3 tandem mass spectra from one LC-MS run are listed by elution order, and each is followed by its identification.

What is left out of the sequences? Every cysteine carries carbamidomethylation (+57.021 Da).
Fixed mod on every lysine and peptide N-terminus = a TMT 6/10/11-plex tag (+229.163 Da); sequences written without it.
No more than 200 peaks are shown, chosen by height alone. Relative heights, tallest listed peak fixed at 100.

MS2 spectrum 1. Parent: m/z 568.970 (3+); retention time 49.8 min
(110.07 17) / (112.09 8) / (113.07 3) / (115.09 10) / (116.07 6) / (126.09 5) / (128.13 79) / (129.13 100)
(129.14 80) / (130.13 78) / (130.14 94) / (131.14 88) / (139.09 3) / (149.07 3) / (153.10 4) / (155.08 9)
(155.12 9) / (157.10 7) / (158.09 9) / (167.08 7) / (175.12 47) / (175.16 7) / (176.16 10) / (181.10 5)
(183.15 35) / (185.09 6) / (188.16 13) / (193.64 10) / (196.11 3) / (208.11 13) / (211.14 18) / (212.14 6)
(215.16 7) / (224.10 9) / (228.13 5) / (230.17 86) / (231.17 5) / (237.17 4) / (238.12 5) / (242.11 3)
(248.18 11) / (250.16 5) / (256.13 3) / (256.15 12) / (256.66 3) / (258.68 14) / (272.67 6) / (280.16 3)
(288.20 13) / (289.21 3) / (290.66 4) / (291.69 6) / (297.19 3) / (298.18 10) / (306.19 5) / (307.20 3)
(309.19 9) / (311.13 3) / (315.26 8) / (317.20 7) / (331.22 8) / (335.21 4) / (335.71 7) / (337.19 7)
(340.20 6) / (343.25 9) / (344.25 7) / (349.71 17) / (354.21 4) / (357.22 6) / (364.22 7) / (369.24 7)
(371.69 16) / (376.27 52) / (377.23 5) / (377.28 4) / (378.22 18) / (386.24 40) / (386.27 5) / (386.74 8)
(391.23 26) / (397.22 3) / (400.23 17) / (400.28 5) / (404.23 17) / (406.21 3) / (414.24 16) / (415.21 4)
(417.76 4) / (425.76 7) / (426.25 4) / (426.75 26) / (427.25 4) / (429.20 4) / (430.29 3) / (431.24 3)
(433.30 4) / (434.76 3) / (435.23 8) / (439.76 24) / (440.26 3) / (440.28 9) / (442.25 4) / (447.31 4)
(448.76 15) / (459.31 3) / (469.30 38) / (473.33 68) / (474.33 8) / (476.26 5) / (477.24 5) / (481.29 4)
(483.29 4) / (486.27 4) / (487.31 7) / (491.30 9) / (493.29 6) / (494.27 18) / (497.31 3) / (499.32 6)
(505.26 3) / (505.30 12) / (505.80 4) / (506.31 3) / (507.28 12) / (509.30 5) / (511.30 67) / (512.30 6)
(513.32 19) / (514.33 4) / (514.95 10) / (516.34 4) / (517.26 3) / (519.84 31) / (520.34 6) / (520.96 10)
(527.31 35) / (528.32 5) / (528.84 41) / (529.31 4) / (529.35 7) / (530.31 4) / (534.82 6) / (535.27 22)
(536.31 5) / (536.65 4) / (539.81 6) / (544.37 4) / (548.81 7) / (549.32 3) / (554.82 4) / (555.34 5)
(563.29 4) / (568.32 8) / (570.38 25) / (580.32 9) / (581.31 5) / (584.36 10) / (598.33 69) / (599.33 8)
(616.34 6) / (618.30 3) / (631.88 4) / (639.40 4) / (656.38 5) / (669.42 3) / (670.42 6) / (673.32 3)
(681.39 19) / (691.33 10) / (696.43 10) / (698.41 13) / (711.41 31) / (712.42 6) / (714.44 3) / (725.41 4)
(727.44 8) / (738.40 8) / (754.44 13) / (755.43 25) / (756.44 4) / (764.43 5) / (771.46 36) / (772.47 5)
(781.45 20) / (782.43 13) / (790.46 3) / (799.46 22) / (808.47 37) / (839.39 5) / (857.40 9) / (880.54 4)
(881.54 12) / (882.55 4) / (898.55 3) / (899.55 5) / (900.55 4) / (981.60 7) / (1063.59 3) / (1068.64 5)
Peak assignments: {"112.09": "Imm-R-NH3", "128.13": "reporter ion", "129.13": "reporter ion", "129.14": "reporter ion", "130.13": "reporter ion", "130.14": "reporter ion", "131.14": "reporter ion", "158.09": "y1-NH3", "175.12": "y1", "193.64": "b1(2+)", "224.10": "int SPG-H2O", "230.17": "tag ion", "231.17": "tag ion 13C", "238.12": "int ASP-H2O", "242.11": "int SPG", "256.13": "int ASP", "256.15": "y5-H3PO4(2+)", "272.67": "b3(2+)", "280.16": "int PLS-H2O", "288.20": "y2", "289.21": "y2 13C", "298.18": "int PLS", "349.71": "b5(2+)", "357.22": "y3-H3PO4", "386.27": "b1", "391.23": "b6-H2O(2+)", "400.23": "b6(2+)", "414.24": "y4-H3PO4", "439.76": "b7-H2O(2+)", "440.26": "b7-H2O(2+) 13C", "440.28": "b2-NH3", "448.76": "b7(2+)", "505.30": "b8(2+)", "505.80": "b8(2+) 13C", "511.30": "y5-H3PO4", "512.30": "y5-H3PO4 13C", "516.34": "a3", "527.31": "b3-NH3", "528.32": "b3-NH3 13C", "536.31": "prec-H3PO4(3+)", "536.65": "prec-H3PO4(3+) 13C", "539.81": "b9-H2O(2+)", "548.81": "b9(2+)", "549.32": "b9(2+) 13C", "563.29": "prec-NH3(3+)", "598.33": "y6-H3PO4", "599.33": "y6-H3PO4 13C", "670.42": "a5", "681.39": "b5-NH3", "698.41": "b5", "711.41": "y7-H3PO4", "712.42": "y7-H3PO4 13C", "771.46": "a6", "772.47": "a6 13C", "781.45": "b6-H2O", "782.43": "b6-NH3", "799.46": "b6", "808.47": "y8-H3PO4", "1063.59": "y11-H3PO4"}
Top hit: RASPGTPLSPGS[+79.9663]LR (very high, 99%)
Molecular formula: C67[13C]4H123N21[15N]O24P | Monoisotopic mass: 1703.8923 Da | Protein: Solute carrier organic anion transporter family member 4A1 (SLCO4A1, Q96BD0) | Location: 32-45 | Taxon: Homo sapiens | Neutral mass: 1703.888 Da

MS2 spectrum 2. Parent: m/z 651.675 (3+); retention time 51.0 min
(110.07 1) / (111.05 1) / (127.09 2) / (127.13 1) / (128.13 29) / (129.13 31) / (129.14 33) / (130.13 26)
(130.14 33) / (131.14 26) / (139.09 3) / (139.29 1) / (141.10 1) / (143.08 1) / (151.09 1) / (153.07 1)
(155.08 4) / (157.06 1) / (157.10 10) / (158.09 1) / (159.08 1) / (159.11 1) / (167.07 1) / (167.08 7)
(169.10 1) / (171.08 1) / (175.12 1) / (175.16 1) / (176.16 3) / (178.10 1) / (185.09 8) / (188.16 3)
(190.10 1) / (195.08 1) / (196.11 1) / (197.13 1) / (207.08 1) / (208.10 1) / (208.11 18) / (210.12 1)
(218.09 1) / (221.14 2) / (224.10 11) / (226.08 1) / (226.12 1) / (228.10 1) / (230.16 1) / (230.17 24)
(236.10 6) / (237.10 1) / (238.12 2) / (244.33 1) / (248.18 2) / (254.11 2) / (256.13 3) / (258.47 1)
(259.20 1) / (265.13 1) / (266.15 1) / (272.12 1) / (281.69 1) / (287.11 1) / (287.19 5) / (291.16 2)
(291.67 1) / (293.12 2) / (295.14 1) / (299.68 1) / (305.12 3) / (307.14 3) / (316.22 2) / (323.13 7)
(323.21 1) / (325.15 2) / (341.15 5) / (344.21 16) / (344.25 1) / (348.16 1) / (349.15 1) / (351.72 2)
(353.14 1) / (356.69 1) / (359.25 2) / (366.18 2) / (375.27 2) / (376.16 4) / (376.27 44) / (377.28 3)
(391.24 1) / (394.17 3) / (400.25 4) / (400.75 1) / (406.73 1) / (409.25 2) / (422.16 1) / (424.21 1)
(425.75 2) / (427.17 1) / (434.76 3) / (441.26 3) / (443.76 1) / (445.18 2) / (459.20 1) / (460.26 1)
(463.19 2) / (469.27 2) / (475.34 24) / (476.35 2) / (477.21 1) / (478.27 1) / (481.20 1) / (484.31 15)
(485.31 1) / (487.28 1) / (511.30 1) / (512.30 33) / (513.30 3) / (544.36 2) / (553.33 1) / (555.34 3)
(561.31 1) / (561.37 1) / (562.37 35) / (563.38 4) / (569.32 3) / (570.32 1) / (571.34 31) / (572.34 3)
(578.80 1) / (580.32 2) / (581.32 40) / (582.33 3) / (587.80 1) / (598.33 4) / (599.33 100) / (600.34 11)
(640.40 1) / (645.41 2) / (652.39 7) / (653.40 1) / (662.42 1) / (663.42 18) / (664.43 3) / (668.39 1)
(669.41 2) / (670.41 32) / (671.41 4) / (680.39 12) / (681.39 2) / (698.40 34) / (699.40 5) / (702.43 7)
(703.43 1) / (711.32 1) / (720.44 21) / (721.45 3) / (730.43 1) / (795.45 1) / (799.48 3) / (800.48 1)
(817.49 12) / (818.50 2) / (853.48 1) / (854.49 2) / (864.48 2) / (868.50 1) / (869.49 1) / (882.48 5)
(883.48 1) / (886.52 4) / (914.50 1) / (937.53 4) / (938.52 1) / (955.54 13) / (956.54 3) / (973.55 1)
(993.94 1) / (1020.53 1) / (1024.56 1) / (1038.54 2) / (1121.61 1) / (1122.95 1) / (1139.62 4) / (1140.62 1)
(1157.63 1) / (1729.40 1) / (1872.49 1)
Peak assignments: {"127.09": "int GP-CO", "127.13": "reporter ion", "128.13": "reporter ion", "129.13": "reporter ion", "129.14": "reporter ion", "130.13": "reporter ion", "130.14": "reporter ion", "131.14": "reporter ion", "141.10": "int PA-CO", "155.08": "int GP", "157.10": "int PS-CO", "159.08": "int AS", "167.08": "int PS-H2O", "169.10": "int PA", "185.09": "int PS", "197.13": "int VP", "226.12": "int GPA", "230.17": "tag ion", "238.12": "int PAS-H2O", "254.11": "int PSS-H2O", "256.13": "int PAS", "259.20": "a1", "272.12": "int PSS", "281.69": "y3(2+)", "287.19": "b1", "316.22": "a2", "323.21": "y4-H2O(2+)", "344.21": "b2", "351.72": "y5-H2O(2+)", "359.25": "y1-NH3", "376.27": "y1", "377.28": "y1 13C", "400.25": "y6-H2O(2+)", "400.75": "y6-H2O(2+) 13C", "409.25": "y6(2+)", "441.26": "b3", "443.76": "y7-H3PO4(2+)", "475.34": "y2", "476.35": "y2 13C", "484.31": "a4", "485.31": "a4 13C", "487.28": "y8-H3PO4(2+)", "512.30": "b4", "513.30": "b4 13C", "544.36": "y3-H2O", "562.37": "y3", "563.38": "y3 13C", "571.34": "a5", "572.34": "a5 13C", "581.32": "b5-H2O", "582.33": "b5-H2O 13C", "599.33": "b5", "600.34": "b5 13C", "645.41": "y4-H2O", "663.42": "y4", "664.43": "y4 13C", "670.41": "a6", "671.41": "a6 13C", "680.39": "b6-H2O", "681.39": "b6-H2O 13C", "698.40": "b6", "699.40": "b6 13C", "702.43": "y5-H2O", "703.43": "y5-H2O 13C", "720.44": "y5", "721.45": "y5 13C", "795.45": "b7", "799.48": "y6-H2O", "800.48": "y6-NH3", "817.49": "y6", "818.50": "y6 13C", "854.49": "a8", "864.48": "b8-H2O", "882.48": "b8", "883.48": "b8 13C", "886.52": "y7-H3PO4", "973.55": "y8-H3PO4", "1038.54": "b10-H3PO4", "1157.63": "y10-H3PO4"}
Top hit: GGPASVPSSS[+79.9663]PGTSVK (high, 85%); else GGPASVPSS[+79.9663]SPGTSVK (very low, 10%)
Positional isomers that this scan does not fully resolve.
Molecular formula: C75[13C]8H140N19[15N]2O30P | Monoisotopic mass: 1952.0022 Da | Protein: Cytoplasmic dynein 1 light intermediate chain 2 (DYNC1LI2, O43237) | Location: 398-413 | Taxon: Homo sapiens | Neutral mass: 1952.003 Da

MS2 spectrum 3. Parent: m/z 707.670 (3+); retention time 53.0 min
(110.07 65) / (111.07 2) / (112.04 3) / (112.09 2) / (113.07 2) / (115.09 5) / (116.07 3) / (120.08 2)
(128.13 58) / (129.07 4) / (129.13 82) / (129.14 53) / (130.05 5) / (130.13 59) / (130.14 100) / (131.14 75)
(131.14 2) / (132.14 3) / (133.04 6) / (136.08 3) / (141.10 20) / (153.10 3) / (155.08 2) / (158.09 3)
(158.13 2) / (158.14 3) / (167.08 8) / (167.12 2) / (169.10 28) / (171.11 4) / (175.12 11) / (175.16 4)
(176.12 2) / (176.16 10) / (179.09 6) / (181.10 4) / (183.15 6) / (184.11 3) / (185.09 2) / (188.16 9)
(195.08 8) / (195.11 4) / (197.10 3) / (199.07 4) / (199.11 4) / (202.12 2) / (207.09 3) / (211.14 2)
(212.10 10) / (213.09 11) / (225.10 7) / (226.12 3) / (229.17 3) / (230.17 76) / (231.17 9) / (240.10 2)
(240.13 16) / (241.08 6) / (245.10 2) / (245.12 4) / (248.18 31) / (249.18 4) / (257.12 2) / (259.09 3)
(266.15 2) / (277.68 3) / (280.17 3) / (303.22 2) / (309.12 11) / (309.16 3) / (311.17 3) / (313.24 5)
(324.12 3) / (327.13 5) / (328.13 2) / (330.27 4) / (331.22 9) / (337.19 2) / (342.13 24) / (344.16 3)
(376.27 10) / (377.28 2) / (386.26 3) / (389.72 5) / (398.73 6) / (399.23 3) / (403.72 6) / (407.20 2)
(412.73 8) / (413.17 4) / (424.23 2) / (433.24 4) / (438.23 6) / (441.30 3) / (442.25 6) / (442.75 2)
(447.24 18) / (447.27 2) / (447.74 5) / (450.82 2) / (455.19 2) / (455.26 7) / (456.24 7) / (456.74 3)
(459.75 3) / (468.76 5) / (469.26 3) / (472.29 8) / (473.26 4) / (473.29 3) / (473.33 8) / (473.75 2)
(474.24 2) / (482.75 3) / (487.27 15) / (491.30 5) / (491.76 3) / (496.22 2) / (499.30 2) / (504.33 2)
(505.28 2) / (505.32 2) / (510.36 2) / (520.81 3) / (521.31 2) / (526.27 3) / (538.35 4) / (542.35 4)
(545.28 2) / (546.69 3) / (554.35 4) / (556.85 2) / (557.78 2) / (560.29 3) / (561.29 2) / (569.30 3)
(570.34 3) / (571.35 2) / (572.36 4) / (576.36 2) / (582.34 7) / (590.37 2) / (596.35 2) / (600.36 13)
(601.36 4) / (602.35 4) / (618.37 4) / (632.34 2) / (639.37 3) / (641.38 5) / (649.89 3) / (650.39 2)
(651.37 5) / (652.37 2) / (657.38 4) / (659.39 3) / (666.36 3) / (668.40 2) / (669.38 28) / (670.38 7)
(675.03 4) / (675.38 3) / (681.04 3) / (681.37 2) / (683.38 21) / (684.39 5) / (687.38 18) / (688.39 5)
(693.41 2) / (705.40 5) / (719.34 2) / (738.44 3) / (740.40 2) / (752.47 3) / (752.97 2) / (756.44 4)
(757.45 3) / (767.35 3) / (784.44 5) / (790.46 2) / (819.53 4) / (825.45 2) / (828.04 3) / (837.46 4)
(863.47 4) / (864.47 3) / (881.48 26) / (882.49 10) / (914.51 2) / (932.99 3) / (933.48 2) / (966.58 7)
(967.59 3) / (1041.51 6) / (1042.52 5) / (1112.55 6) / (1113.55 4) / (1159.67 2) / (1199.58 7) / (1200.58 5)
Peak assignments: {"110.07": "Imm-H", "111.07": "Imm-H 13C", "112.09": "Imm-R-NH3", "128.13": "reporter ion", "129.13": "reporter ion", "129.14": "reporter ion", "130.13": "reporter ion", "130.14": "reporter ion", "131.14": "reporter ion", "131.14": "reporter ion", "132.14": "reporter ion 13C", "133.04": "Imm-C(cam)", "158.09": "y1-NH3", "175.12": "y1", "176.12": "y1 13C", "230.17": "tag ion", "231.17": "tag ion 13C", "245.12": "y2-NH3", "303.22": "a1", "309.16": "int PNP", "331.22": "b1", "412.73": "b6-H3PO4(2+)", "455.26": "y4-NH3", "456.24": "b7-H3PO4(2+)", "456.74": "b7-H3PO4(2+) 13C", "472.29": "y4", "473.29": "y4 13C", "487.27": "b3-H2O", "491.76": "b8-H3PO4(2+)", "496.22": "b7-H2O(2+)", "505.28": "b3", "569.30": "y5-NH3", "590.37": "a4", "600.36": "b4-H2O", "601.36": "b4-H2O 13C", "618.37": "b4", "666.36": "y6-NH3", "683.38": "y6", "684.39": "y6 13C", "687.38": "b5-H3PO4", "767.35": "b5-H2O", "784.44": "y7", "863.47": "y8-H2O", "864.47": "y8-NH3", "881.48": "y8", "882.49": "y8 13C", "1041.51": "y9", "1042.52": "y9 13C", "1112.55": "y10", "1113.55": "y10 13C", "1199.58": "y11", "1200.58": "y11 13C"}
Top hit: TSSLS[+79.9663]HSACPTPNPLSR (high, 85%); else TS[+79.9663]SLSHSACPTPNPLSR (very low, 5%); else TSS[+79.9663]LSHSACPTPNPLSR (very low, 5%)
Positional isomers that this scan does not fully resolve.
Molecular formula: C82[13C]4H143N25[15N]O32PS | Monoisotopic mass: 2119.9925 Da | Protein: Protocadherin Fat 4 (FAT4, Q6V0I7) | Location: 4684-4700 | Taxon: Homo sapiens | Neutral mass: 2119.988 Da

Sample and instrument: The sample material stems from Homo sapiens. Phosphoproteomics of three human biliary tract cancer cell lines treated briefly with the LAT1 inhibitor JPH203 versus untreated controls. Cells were treated for 15 or 30 minutes to find immediate phosphorylation signaling changes. Experimental condition: material: biliary tract cancer cells; strain: KKU-100; time: 30 min; extract: Fe(III)-IMAC phosphopeptide enrichment. Peptides were generated by digestion with trypsin. The spectra were recorded on Q Exactive.